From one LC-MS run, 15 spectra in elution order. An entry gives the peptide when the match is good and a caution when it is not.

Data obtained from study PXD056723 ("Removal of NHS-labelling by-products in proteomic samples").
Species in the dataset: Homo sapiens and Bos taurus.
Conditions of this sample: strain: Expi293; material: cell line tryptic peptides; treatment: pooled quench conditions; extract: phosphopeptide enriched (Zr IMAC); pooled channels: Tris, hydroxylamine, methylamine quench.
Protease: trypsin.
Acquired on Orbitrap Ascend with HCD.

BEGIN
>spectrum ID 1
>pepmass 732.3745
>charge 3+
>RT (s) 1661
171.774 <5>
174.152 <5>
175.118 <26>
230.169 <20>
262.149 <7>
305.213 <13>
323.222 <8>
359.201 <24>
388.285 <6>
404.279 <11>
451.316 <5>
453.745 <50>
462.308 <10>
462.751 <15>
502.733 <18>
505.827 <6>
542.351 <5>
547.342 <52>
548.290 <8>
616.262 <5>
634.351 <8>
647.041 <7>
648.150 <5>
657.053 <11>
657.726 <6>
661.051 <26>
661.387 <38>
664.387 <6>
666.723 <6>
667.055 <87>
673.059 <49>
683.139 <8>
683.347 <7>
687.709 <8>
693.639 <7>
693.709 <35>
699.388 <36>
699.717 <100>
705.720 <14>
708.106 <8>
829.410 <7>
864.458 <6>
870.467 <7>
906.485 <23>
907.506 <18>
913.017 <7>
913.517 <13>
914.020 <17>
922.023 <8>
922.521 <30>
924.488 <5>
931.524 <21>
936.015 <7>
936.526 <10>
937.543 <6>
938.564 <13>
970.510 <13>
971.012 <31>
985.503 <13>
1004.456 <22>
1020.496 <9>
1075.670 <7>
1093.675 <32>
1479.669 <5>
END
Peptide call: [+304.2071]-VK[+304.2071]SST[+79.9663]PPRQS[+79.9663]PSR [confident]
Explained peaks: 175.118 is y1, 262.149 is y2, 359.201 is y3, 1004.456 is y8, 502.733 is y8^2, 404.279 is b1, 462.308 is b3^2, 505.827 is b4^2, 906.485 is y8-H3PO4, 453.745 is y8-H3PO4^2, 1093.675 is b5-H3PO4, 547.342 is b5-H3PO4^2, 699.717 is parent-H3PO4^3, 305.213 is intact tag

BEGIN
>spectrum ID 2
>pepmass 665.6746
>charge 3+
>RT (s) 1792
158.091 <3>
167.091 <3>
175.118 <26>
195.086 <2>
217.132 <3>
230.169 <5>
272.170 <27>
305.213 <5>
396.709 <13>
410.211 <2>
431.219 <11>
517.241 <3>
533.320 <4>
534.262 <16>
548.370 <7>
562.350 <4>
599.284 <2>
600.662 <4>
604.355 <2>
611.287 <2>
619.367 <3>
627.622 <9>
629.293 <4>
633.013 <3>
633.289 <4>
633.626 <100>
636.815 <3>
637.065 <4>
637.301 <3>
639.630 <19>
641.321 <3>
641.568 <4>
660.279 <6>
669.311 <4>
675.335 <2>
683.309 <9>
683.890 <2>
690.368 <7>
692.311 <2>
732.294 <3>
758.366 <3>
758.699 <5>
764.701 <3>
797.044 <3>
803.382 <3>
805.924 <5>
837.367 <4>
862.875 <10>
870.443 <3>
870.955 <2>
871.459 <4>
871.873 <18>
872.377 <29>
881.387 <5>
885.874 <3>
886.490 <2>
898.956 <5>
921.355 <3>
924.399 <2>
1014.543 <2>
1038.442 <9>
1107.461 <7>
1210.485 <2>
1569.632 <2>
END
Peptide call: [+304.2071]-AQGEPVAGHES[+79.9663]PK[+304.2071] [fairly confident]
Explained peaks: 548.370 is y2, 690.368 is b4, 886.490 is b6, 1014.543 is b8, 675.335 is b11-H3PO4^2, 633.013 is parent-H3PO4^3, 305.213 is intact tag

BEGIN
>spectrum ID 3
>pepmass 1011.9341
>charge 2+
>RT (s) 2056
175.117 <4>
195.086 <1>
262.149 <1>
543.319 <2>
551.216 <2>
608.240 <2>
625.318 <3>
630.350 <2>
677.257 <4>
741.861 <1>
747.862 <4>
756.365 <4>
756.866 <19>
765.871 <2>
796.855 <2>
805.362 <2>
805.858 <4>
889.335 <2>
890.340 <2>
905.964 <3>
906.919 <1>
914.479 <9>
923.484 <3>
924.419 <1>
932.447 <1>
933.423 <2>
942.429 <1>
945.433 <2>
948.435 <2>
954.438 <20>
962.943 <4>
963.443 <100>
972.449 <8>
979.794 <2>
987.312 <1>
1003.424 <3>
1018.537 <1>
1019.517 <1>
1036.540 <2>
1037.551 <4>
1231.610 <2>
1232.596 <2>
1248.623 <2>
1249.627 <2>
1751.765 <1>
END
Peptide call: [+42.0106]-AAGGDHGS[+79.9663]PDSYRSPLASR [confident]
Explained peaks: 175.117 is y1, 262.149 is y2, 543.319 is y5, 630.350 is y6, 1036.540 is y9, 1248.623 is y11, 551.216 is b6, 608.240 is b7, 987.312 is b10, 1018.537 is y9-H2O, 1019.517 is y9-NH3, 756.365 is y14-H3PO4^2, 677.257 is b8-H3PO4, 889.335 is b10-H3PO4, 796.855 is b16-H3PO4^2, 962.943 is parent-H3PO4^2, 1003.424 is parent-NH3^2, 890.340 is b10-H3PO4 iso1, 1249.627 is y11 iso1

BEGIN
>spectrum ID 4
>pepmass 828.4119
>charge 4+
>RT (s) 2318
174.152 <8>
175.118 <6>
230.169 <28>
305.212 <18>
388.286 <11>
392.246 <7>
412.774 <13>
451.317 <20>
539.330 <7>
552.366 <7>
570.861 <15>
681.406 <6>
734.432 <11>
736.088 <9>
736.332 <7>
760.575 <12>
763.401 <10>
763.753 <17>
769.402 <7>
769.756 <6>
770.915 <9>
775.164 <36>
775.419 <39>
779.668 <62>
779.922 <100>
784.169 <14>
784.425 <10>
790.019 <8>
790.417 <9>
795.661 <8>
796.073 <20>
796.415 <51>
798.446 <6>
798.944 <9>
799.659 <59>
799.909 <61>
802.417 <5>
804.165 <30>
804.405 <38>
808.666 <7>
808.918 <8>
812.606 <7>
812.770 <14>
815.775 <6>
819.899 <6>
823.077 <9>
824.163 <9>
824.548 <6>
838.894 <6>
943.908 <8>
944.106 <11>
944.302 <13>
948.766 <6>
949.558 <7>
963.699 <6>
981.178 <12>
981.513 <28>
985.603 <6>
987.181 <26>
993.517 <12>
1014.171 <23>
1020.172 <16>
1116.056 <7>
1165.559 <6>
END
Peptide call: [+304.2071]-SK[+304.2071]PSS[+79.9663]S[+79.9663]EEDEGPGDK[+304.2071]QEK[+304.2071] [tentative]; [+304.2071]-SK[+304.2071]PS[+79.9663]SS[+79.9663]EEDEGPGDK[+304.2071]QEK[+304.2071] [doubtful]; [+304.2071]-SK[+304.2071]PS[+79.9663]S[+79.9663]SEEDEGPGDK[+304.2071]QEK[+304.2071] [doubtful]
Same sequence; the site is what is uncertain.
Explained peaks under the best match: 451.317 is y1, 570.861 is y4^2, 798.446 is y9^2, 392.246 is b1, 824.548 is b2, 412.774 is b2^2, 736.332 is b7^2, 539.330 is b5-H3PO4^2, 824.163 is parent-NH3^4, 305.212 is intact tag, 798.944 is y9^2 iso1

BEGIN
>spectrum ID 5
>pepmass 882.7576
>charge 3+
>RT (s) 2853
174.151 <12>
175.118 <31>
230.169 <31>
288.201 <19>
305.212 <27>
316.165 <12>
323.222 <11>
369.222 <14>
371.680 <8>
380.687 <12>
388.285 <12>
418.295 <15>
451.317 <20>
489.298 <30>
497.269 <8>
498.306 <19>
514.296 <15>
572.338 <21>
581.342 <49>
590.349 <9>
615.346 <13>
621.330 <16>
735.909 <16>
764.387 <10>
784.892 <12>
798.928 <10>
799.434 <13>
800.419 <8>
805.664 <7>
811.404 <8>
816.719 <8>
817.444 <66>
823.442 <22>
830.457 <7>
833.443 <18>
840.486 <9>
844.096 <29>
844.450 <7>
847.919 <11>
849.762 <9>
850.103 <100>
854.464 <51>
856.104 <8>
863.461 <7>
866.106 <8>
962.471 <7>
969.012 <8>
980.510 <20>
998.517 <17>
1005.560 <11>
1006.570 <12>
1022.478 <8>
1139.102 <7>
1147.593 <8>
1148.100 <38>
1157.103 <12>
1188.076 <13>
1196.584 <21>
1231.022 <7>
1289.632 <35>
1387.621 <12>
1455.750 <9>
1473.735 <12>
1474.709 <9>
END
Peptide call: [+304.2071]-GNK[+304.2071]SPS[+79.9663]PPDGS[+79.9663]PAATPEIR [tentative]; [+304.2071]-GNK[+304.2071]S[+79.9663]PSPPDGS[+79.9663]PAATPEIR [doubtful]
Same sequence; the site is what is uncertain.
Explained peaks under the best match: 175.118 is y1, 288.201 is y2, 514.296 is y4, 615.346 is y5, 854.464 is y8, 1387.621 is y13, 498.306 is b4^2, 784.892 is b9^2, 497.269 is y4-NH3, 980.510 is y10-H3PO4, 1289.632 is y13-H3PO4, 489.298 is b4-H2O^2, 581.342 is b6-H3PO4^2, 621.330 is b6-H2O^2, 735.909 is b9-H3PO4^2, 847.919 is b11-H3PO4^2, 850.103 is parent-H3PO4^3, 305.212 is intact tag

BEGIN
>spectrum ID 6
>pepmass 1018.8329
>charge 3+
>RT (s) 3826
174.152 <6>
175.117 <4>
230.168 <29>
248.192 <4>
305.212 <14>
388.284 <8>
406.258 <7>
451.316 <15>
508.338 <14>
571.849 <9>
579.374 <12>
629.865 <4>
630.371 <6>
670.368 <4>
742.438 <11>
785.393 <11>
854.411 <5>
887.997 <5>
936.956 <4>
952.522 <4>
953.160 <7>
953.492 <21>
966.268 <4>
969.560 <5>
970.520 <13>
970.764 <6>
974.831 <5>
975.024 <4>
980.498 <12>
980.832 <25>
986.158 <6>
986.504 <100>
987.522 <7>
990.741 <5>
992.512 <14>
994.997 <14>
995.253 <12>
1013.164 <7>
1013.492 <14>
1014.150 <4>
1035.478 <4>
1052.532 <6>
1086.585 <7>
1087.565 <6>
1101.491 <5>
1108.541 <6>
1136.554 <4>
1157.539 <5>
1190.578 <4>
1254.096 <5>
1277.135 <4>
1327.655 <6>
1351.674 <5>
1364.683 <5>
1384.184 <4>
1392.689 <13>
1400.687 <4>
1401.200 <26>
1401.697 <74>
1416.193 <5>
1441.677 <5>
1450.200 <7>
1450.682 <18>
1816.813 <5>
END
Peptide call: [+304.2071]-TTYDS[+79.9663]AEEENK[+304.2071]ENLYAGK[+304.2071] [fairly confident]
Explained peaks: 451.316 is y1, 508.338 is y2, 579.374 is y3, 742.438 is y4, 969.560 is y6, 406.258 is b1, 670.368 is b3, 785.393 is b4, 854.411 is b5-H3PO4, 1013.164 is parent-NH3^3, 305.212 is intact tag, 1013.492 is parent-NH3^3 iso1

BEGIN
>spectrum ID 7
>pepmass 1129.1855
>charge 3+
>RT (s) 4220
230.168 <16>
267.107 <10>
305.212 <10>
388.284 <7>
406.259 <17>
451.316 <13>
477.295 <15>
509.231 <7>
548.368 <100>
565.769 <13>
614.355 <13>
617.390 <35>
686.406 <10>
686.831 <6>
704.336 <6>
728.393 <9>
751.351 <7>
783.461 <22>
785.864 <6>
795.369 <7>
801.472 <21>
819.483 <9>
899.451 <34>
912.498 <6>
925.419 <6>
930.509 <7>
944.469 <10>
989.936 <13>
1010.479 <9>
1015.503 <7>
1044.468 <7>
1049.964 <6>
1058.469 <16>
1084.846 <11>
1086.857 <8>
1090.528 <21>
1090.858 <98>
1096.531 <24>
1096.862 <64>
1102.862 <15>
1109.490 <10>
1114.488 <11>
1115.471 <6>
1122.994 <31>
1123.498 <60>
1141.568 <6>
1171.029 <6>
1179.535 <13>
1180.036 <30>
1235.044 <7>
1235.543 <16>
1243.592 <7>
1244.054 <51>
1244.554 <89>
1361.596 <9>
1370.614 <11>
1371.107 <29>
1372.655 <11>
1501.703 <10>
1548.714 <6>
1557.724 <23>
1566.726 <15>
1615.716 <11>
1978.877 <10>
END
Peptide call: [+304.2071]-TAHNSEADLEESFNEHELEPSS[+79.9663]PK[+304.2071] [confident]
Explained peaks: 451.316 is y1, 548.368 is y2, 899.451 is y5, 1141.568 is y7, 704.336 is y9^2, 406.259 is b1, 477.295 is b2, 614.355 is b3, 728.393 is b4, 944.469 is b6, 1015.503 is b7, 565.769 is b8^2, 1372.655 is b10, 686.831 is b10^2, 1501.703 is b11, 751.351 is b11^2, 925.419 is b14^2, 1978.877 is b15, 989.936 is b15^2, 1058.469 is b16^2, 1122.994 is b17^2, 1179.535 is b18^2, 1244.054 is b19^2, 617.390 is y3-H3PO4, 801.472 is y5-H3PO4, 930.509 is y6-H3PO4, 1010.479 is y6-H2O, 785.864 is b12-H2O^2, 1049.964 is b16-NH3^2, 1114.488 is b17-NH3^2, 1171.029 is b18-NH3^2, 1235.044 is b19-H2O^2, 1235.543 is b19-NH3^2, 1370.614 is b22-H3PO4^2, 1096.531 is parent-H3PO4^3, 267.107 is int EH, 509.231 is int EHEL, 305.212 is intact tag, 1096.862 is parent-H3PO4^3 iso1, 1123.498 is b17^2 iso1, 1180.036 is b18^2 iso1, 1244.554 is b19^2 iso1, 1371.107 is b22-H3PO4^2 iso1

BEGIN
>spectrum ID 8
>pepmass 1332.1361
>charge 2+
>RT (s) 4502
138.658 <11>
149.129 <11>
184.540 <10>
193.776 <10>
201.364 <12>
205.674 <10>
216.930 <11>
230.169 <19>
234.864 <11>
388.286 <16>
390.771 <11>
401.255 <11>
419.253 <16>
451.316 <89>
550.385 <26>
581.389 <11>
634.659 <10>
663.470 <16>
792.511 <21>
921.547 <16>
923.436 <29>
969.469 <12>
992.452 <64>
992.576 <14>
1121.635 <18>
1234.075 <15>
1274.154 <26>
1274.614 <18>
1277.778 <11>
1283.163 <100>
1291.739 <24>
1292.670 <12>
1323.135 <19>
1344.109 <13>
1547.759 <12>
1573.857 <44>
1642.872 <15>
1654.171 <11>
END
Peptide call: [+304.2071]-NGTSGSDS[+79.9663]PGQAVEAEEIVK[+304.2071] [confident]
Explained peaks: 451.316 is y1, 550.385 is y2, 663.470 is y3, 792.511 is y4, 921.547 is y5, 992.576 is y6, 1121.635 is y7, 1291.739 is y9, 1573.857 is y12, 419.253 is b1, 923.436 is b7, 1642.872 is y13-H3PO4, 992.452 is b8-H3PO4, 1283.163 is parent-H3PO4^2, 1323.135 is parent-H2O^2

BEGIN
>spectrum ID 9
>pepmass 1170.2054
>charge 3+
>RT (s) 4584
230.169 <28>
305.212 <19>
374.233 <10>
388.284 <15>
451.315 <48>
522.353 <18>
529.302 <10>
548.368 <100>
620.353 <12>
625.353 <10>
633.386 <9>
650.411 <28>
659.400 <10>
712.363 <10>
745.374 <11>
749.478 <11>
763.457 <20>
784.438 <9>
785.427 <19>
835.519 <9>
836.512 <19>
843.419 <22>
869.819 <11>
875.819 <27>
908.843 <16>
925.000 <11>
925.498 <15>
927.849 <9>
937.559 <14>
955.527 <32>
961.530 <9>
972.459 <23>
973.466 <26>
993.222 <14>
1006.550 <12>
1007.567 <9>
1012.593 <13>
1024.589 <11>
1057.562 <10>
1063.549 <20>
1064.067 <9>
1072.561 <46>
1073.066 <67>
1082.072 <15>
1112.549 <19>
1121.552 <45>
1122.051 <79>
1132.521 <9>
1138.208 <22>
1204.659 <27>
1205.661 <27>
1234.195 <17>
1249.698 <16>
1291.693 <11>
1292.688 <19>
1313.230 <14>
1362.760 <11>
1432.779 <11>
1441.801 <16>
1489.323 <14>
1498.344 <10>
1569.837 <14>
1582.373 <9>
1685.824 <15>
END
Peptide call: [+304.2071]-SHSESAS[+79.9663]PSALSSS[+79.9663]PNNLSPTGWSQPK[+304.2071] [doubtful]; [+304.2071]-SHSESAS[+79.9663]PS[+79.9663]ALSSSPNNLSPTGWSQPK[+304.2071] [doubtful]; [+304.2071]-SHSESAS[+79.9663]PSALSS[+79.9663]SPNNLSPTGWSQPK[+304.2071] [doubtful]; [+304.2071]-SHSESAS[+79.9663]PSALS[+79.9663]SSPNNLSPTGWSQPK[+304.2071] [doubtful]
Same sequence; the site is what is uncertain.
Explained peaks under the best match: 451.315 is y1, 548.368 is y2, 763.457 is y4, 1006.550 is y6, 1204.659 is y8, 1291.693 is y9, 529.302 is b2, 745.374 is b4, 659.400 is y3-NH3, 972.459 is b7-H3PO4, 305.212 is intact tag, 973.466 is b7-H3PO4 iso1, 1205.661 is y8 iso1

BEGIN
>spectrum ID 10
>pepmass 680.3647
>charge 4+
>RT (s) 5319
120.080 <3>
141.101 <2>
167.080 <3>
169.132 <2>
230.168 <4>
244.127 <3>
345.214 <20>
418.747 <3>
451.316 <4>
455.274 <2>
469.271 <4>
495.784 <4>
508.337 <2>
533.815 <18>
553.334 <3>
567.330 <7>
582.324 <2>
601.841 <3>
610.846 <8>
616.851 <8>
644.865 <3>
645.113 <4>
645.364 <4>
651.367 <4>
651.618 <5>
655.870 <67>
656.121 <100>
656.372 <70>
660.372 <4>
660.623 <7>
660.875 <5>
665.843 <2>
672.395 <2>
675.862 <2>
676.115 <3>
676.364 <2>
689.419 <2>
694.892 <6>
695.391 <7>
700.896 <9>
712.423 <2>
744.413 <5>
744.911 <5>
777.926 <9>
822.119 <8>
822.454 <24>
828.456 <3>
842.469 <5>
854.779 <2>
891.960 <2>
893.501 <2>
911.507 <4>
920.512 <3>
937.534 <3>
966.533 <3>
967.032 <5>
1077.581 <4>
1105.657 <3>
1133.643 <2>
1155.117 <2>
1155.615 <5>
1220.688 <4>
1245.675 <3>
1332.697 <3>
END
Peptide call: [+304.2071]-RIDFTPVSPAPS[+79.9663]PTRGFGK[+304.2071] [confident]
Explained peaks: 451.316 is y1, 508.337 is y2, 712.423 is y4, 533.815 is y7^2, 665.843 is y9^2, 689.419 is b3, 345.214 is b3^2, 418.747 is b4^2, 937.534 is b5, 469.271 is b5^2, 1133.643 is b7, 567.330 is b7^2, 1220.688 is b8, 610.846 is b8^2, 694.892 is b10^2, 616.851 is y9-H3PO4^2, 700.896 is y11-H3PO4^2, 744.413 is y12-H3PO4^2, 842.469 is y14-H3PO4^2, 966.533 is y16-H3PO4^2, 672.395 is b3-NH3, 920.512 is b5-NH3, 601.841 is b8-H2O^2, 777.926 is b12-H3PO4^2, 1105.657 is a7, 655.870 is parent-H3PO4^4, 675.862 is parent-H2O^4, 676.115 is parent-NH3^4, 120.080 is imm. F, 656.121 is parent-H3PO4^4 iso1, 656.372 is parent-H3PO4^4 iso2, 676.364 is parent-NH3^4 iso1, 695.391 is b10^2 iso1, 744.911 is y12-H3PO4^2 iso1, 967.032 is y16-H3PO4^2 iso1

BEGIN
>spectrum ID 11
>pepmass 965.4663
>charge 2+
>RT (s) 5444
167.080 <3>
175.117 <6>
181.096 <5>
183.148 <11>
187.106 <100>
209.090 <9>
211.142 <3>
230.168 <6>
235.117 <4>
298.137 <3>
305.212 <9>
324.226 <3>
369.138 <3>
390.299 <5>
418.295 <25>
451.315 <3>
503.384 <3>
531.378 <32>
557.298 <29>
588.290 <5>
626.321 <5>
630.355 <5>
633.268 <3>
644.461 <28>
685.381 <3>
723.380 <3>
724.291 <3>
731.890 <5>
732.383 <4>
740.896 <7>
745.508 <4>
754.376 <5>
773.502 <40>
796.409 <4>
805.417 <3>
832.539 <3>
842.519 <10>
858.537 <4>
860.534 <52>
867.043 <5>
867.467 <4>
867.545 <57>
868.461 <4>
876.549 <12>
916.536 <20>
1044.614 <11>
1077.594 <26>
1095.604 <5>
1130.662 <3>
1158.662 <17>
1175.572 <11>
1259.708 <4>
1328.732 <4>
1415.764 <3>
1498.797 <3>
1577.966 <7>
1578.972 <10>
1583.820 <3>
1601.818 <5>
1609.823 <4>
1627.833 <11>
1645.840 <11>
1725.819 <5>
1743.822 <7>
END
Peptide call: [+304.2071]-LIIESPSNTS[+79.9663]STEPA [tentative]; [+304.2071]-LIIESPSNTSS[+79.9663]TEPA [doubtful]; [+304.2071]-LIIESPSNTSST[+79.9663]EPA [doubtful]
Same sequence; the site is what is uncertain.
Explained peaks under the best match: 187.106 is y2, 418.295 is b1, 531.378 is b2, 644.461 is b3, 773.502 is b4, 860.534 is b5, 1044.614 is b7, 1158.662 is b8, 1259.708 is b9, 1743.822 is b13, 298.137 is y3-H2O, 842.519 is b5-H2O, 1328.732 is b10-H3PO4, 1415.764 is b11-H3PO4, 1645.840 is b13-H3PO4, 1725.819 is b13-H2O, 390.299 is a1, 503.384 is a2, 745.508 is a4, 832.539 is a5, 1130.662 is a8, 305.212 is intact tag

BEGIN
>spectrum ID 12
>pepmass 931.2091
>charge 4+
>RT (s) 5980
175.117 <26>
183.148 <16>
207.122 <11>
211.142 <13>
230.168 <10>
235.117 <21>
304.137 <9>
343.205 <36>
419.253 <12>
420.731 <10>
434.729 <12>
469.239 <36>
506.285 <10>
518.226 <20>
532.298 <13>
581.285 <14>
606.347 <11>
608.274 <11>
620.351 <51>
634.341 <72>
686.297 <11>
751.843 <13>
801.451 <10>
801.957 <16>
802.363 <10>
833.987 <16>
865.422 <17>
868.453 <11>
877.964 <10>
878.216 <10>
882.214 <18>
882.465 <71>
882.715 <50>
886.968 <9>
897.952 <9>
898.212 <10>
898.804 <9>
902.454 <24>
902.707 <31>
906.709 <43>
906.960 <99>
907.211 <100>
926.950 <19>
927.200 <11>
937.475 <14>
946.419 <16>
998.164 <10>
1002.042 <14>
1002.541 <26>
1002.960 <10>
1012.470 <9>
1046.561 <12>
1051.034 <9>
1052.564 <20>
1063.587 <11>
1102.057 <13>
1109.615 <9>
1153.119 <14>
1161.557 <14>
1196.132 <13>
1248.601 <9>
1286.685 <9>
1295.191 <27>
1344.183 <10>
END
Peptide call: [+304.2071]-NSQPHS[+79.9663]PTSSLTSGGSLPLLQSPPSTRLS[+79.9663]PAR [leaning]; [+304.2071]-NSQPHS[+79.9663]PTSSLTSGGSLPLLQSPPS[+79.9663]TRLSPAR [doubtful]; [+304.2071]-NSQPHS[+79.9663]PTSSLTSGGSLPLLQSPPST[+79.9663]RLSPAR [doubtful]
Same sequence; the site is what is uncertain.
Explained peaks under the best match: 175.117 is y1, 343.205 is y3, 1161.557 is y10, 581.285 is y10^2, 1248.601 is y11, 1051.034 is y20^2, 1344.183 is y26^2, 419.253 is b1, 506.285 is b2, 634.341 is b3, 868.453 is b5, 434.729 is b5^2, 518.226 is b6^2, 1063.587 is y10-H3PO4, 532.298 is y10-H3PO4^2, 801.451 is y15-H3PO4^2, 1002.042 is y20-H3PO4^2, 1052.564 is y21-H3PO4^2, 1196.132 is y24-H3PO4^2, 1295.191 is y26-H3PO4^2, 937.475 is b6-H3PO4, 469.239 is b6-H3PO4^2, 608.274 is b8-H2O^2, 751.843 is b11-H2O^2, 802.363 is b12-H2O^2, 946.419 is b16-H2O^2, 1002.960 is b17-H2O^2, 606.347 is a3, 906.709 is parent-H3PO4^4, 926.950 is parent-NH3^4, 183.148 is int LP-CO, 207.122 is int PH-CO, 211.142 is int LP, 235.117 is int PH, 801.957 is y15-H3PO4^2 iso1, 906.960 is parent-H3PO4^4 iso1, 907.211 is parent-H3PO4^4 iso2, 927.200 is parent-NH3^4 iso1, 1002.541 is y20-H3PO4^2 iso1

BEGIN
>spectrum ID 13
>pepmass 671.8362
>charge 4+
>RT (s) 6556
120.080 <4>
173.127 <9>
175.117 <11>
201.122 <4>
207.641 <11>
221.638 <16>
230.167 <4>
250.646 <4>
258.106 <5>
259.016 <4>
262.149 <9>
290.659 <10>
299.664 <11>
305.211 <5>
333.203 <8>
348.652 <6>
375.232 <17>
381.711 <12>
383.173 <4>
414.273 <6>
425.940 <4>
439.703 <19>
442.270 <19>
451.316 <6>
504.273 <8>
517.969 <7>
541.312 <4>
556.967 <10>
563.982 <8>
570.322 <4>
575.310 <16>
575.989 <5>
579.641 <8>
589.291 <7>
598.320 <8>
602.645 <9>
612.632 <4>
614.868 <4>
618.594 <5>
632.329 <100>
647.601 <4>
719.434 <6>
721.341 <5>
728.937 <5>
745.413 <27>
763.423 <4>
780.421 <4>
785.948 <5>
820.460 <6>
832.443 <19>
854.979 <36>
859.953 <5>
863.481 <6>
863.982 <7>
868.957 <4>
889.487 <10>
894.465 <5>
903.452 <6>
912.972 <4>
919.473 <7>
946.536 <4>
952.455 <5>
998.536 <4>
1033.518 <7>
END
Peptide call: [+304.2071]-HSS[+79.9663]IS[+79.9663]PVRLPLNSSLGAELSR [leaning]; [+304.2071]-HS[+79.9663]SIS[+79.9663]PVRLPLNSSLGAELSR [doubtful]
Same sequence; the site is what is uncertain.
Explained peaks under the best match: 175.117 is y1, 262.149 is y2, 375.232 is y3, 504.273 is y4, 575.310 is y5, 632.329 is y6, 745.413 is y7, 832.443 is y8, 919.473 is y9, 1033.518 is y10, 854.979 is y16^2, 570.322 is y16^3, 442.270 is b1, 221.638 is b1^2, 348.652 is b3^2, 721.341 is b9^2, 589.291 is b12^3, 889.487 is y17-H3PO4^2, 598.320 is b3-H3PO4, 299.664 is b3-H3PO4^2, 439.703 is b5-H3PO4^2, 414.273 is a1, 173.127 is int SL-CO, 201.122 is int SL, 258.106 is int GAE, 305.211 is intact tag

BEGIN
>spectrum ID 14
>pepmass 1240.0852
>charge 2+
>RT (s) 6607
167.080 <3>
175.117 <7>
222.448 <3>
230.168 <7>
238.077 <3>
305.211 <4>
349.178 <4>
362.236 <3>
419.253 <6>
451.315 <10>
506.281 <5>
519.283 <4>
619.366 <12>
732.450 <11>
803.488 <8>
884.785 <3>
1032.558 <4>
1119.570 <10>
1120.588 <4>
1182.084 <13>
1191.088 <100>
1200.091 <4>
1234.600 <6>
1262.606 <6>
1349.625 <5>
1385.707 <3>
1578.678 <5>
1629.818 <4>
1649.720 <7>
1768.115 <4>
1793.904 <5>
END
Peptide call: [+304.2071]-NSLLAGGDDDTMSVIS[+79.9663]GISSR [tentative]; [+304.2071]-NSLLAGGDDDTMS[+79.9663]VISGISSR [doubtful]; [+304.2071]-NSLLAGGDDDT[+79.9663]MSVISGISSR [doubtful]
Same sequence; the site is what is uncertain.
Explained peaks under the best match: 175.117 is y1, 349.178 is y3, 519.283 is y5, 419.253 is b1, 506.281 is b2, 619.366 is b3, 732.450 is b4, 803.488 is b5, 1032.558 is b8, 1262.606 is b10, 1119.570 is y11-H3PO4, 1234.600 is y12-H3PO4, 1349.625 is y13-H3PO4, 1578.678 is y16-H3PO4, 1649.720 is y17-H3PO4, 1191.088 is parent-H3PO4^2, 305.211 is intact tag

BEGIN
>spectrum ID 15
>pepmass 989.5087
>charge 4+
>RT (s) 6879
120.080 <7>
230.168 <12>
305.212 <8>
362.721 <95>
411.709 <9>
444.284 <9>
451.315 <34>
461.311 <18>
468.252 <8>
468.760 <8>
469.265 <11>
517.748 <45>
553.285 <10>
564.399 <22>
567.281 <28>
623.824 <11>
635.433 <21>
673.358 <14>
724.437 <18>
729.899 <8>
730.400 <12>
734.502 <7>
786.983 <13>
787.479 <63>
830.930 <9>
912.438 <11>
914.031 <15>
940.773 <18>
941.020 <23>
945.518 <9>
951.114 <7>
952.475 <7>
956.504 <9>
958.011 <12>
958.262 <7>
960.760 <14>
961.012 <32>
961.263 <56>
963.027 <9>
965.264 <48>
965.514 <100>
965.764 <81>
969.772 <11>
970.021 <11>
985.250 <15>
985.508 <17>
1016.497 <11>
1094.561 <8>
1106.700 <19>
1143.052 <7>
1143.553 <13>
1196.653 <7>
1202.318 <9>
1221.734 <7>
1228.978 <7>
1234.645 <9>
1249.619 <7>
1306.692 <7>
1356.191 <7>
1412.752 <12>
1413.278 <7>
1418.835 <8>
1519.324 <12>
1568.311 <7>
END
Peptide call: [+304.2071]-RPPS[+79.9663]PDVIVLSDNEQPSS[+79.9663]PRVNGLTTVALK[+304.2071] [fairly confident]
Explained peaks: 451.315 is y1, 564.399 is y2, 635.433 is y3, 734.502 is y4, 1106.700 is y8, 786.983 is y12^2, 461.311 is b1, 411.709 is b4^2, 517.748 is b6^2, 567.281 is b7^2, 623.824 is b8^2, 673.358 is b9^2, 729.899 is b10^2, 830.930 is b12^2, 952.475 is b14^2, 1016.497 is b15^2, 912.438 is b21^3, 724.437 is b4-H3PO4, 362.721 is b4-H3PO4^2, 468.760 is b6-H3PO4^2, 1143.052 is b18-H3PO4^2, 985.250 is parent-NH3^4, 305.212 is intact tag, 730.400 is b10^2 iso1, 985.508 is parent-NH3^4 iso1, 1143.553 is b18-H3PO4^2 iso1